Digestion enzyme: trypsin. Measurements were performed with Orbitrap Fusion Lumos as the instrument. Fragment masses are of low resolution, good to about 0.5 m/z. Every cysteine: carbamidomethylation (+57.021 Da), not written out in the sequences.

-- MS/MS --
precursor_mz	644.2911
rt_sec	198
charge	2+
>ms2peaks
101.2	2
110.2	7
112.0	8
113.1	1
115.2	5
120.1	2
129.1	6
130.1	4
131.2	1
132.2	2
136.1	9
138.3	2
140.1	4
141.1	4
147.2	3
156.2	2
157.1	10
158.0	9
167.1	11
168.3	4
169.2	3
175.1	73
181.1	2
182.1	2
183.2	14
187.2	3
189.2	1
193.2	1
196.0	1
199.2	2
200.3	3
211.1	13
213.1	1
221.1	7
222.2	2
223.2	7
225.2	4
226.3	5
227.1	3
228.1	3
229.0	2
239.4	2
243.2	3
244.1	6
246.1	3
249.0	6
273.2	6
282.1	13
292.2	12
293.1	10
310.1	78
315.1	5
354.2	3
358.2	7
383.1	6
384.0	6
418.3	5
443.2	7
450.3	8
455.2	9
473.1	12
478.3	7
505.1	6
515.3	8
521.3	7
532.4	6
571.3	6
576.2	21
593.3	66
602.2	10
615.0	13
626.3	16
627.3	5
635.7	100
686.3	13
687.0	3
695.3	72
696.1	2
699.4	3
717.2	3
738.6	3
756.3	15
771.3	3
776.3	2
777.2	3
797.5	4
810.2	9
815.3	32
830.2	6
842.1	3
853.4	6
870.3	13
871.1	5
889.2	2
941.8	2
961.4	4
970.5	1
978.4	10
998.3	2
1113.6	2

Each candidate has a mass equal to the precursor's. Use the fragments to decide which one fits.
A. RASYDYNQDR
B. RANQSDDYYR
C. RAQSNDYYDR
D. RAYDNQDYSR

A, peptide RASYDYNQDR. b and y ions with a match: 13 for A, 3 for B, 6 for C and 3 for D.

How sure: 99%
Explained peaks: 175.1 y1+ +R; 418.3 y3+ +QD; 532.4 y4+ +N; 695.3 y5+ +Y; 810.2 y6+ +D; 228.1 b2+ +RA; 315.1 b3+ +S; 593.3 b5+ +YD; 756.3 b6+ +Y; 870.3 b7+ +N; 157.1 y1-H2O+; 273.2 y2-NH3+; 515.3 y4-NH3+; 211.1 b2-NH3+; 576.2 b5-NH3+; 853.4 b7-NH3+; 129.1 a1+; 450.3 a4+; 635.7 parent-H2O++; 136.1 imm. Y; 696.1 y5+ 13C; 871.1 b7+ 13C